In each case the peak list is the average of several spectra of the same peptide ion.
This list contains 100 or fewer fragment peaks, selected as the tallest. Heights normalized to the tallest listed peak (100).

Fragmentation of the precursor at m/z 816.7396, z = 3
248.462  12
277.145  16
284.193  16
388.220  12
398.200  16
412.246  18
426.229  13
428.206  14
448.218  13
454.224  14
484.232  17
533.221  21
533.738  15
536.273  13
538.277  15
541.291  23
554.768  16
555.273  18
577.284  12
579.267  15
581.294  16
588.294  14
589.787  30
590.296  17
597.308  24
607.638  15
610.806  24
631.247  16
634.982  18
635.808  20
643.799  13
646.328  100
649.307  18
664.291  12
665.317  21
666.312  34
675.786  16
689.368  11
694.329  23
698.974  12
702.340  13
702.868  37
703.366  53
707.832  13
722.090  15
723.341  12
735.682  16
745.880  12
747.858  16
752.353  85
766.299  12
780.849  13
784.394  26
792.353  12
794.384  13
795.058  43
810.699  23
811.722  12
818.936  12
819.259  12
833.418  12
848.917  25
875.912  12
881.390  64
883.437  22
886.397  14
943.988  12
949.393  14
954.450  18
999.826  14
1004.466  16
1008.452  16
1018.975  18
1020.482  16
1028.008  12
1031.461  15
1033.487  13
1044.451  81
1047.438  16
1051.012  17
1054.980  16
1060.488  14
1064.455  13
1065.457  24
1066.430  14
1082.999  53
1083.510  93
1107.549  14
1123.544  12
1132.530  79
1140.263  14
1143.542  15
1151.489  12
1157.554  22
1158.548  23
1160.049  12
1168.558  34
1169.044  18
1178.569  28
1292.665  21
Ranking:
1. IAVGAEVDGHSAALLYESEDFVR, probability 99%
Modified residues: none
Elemental formula: C108H166N28O37
Calculated mass: 2447.1969 Da
Backbone bonds with an ion: 11 of 22
Peak labels: 284.193: b_3, 412.246: b_5, 536.273: y_4, 541.291: b_6, 579.267: y_9(2+), 589.787: b_13(2+), 590.296: b_13(2+) 13C, 635.808: y_10(2+), 646.328: b_14(2+), 665.317: y_5, 702.868: b_15(2+), 703.366: b_15(2+) 13C, 752.353: y_6, 784.394: b_16(2+), 794.384: b_9-H2O, 848.917: b_17(2+), 881.390: y_7, 883.437: b_18-H2O(2+), 954.450: y_17(2+), 1018.975: y_18(2+), 1044.451: y_8, 1082.999: y_20(2+), 1083.510: y_20(2+) 13C, 1123.544: y_21-H2O(2+), 1132.530: y_21(2+), 1178.569: b_13

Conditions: Material from Zea mays was analysed. MS/MS fragmentation: CID.